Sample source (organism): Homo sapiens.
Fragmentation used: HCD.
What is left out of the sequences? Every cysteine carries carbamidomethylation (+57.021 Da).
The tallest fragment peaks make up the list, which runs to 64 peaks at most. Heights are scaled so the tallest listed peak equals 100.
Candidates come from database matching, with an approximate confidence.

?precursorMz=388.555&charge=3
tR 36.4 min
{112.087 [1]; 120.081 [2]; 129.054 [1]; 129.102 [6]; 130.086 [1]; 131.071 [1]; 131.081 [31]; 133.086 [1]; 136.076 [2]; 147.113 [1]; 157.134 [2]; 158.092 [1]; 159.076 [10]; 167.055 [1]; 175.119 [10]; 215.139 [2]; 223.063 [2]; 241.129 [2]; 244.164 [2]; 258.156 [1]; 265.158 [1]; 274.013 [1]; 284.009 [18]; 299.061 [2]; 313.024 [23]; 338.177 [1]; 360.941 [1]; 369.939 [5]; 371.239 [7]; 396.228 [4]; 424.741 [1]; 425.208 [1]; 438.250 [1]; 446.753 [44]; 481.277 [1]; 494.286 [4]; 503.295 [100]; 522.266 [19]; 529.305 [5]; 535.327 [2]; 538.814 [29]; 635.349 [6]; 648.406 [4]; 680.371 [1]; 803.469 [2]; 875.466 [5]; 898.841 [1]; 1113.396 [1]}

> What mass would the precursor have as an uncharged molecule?
The value is 1162.643 Da, the product of (m/z − 1.00728) and 3.

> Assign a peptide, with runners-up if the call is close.
* SAITRIPSYR (99%)

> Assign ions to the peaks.
175.12 → y1
338.18 → y2
425.21 → y3
522.27 → y4
635.35 → y5
396.23 → y6++
446.75 → y7++
503.30 → y8++
538.81 → y9++
159.08 → b2
529.31 → b5
265.16 → b5++
158.09 → y1-NH3
875.47 → y7-NH3
494.29 → y8-H2O++
131.08 → a2
244.16 → a3
215.14 → int IT
258.16 → int TR
371.24 → int ITR
112.09 → Imm-R-NH3
136.08 → Imm-Y

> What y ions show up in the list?
y1, y2, y3, y4, y5, y6, y7, y8 and y9.